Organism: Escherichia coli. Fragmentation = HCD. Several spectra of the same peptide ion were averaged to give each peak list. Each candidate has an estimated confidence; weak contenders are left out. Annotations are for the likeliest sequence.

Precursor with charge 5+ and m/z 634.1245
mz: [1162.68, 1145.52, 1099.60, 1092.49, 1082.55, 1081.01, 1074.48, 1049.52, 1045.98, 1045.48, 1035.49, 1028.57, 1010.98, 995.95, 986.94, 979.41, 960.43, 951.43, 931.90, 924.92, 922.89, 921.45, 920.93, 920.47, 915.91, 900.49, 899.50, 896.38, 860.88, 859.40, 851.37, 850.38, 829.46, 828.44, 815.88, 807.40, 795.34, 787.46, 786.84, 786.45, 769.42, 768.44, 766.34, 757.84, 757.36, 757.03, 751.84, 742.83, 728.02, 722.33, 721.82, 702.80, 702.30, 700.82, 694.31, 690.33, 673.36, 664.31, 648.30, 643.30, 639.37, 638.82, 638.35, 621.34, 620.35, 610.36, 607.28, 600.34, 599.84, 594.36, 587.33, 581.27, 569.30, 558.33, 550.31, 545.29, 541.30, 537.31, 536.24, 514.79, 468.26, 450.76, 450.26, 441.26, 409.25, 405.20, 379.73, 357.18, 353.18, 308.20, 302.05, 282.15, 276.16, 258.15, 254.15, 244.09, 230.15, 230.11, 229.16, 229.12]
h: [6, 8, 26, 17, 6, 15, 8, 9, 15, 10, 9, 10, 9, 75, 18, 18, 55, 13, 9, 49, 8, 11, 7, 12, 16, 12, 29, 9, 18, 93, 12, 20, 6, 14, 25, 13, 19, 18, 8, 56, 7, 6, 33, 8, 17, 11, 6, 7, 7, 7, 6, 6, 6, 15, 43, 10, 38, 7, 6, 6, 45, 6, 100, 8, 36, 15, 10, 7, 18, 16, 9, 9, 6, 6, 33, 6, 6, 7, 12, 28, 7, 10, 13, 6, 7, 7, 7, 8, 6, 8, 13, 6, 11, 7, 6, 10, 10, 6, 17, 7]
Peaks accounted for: 786.45 (b7), 694.31 (y6), 673.36 (b6), 550.31 (b10 2+), 514.79 (b9 2+), 1099.60 (b10), 787.46 (b7 iso1), 599.84 (b11 2+), 807.40 (y7), 920.47 (y8), 536.24 (y4), 276.16 (y2), 1028.57 (b9), 607.28 (y5), 1049.52 (y9), 357.18 (DQI internal), 258.15 (y2-H2O), 769.42 (b7-NH3), 600.34 (b11 2+ iso1), 405.20 (y3), 441.26 (b8-H2O 2+), 829.46 (b16 2+), 545.29 (b5), 768.44 (b7-H2O), 541.30 (b10-H2O 2+)
Sequence: SITKDQIIEAVAAMSVM[Oxidation]DVVELISAMEEK 70%; or SITKDQIIEAVAAM[Oxidation]SVMDVVELISAMEEK 30%
These differ only in where the modification sits.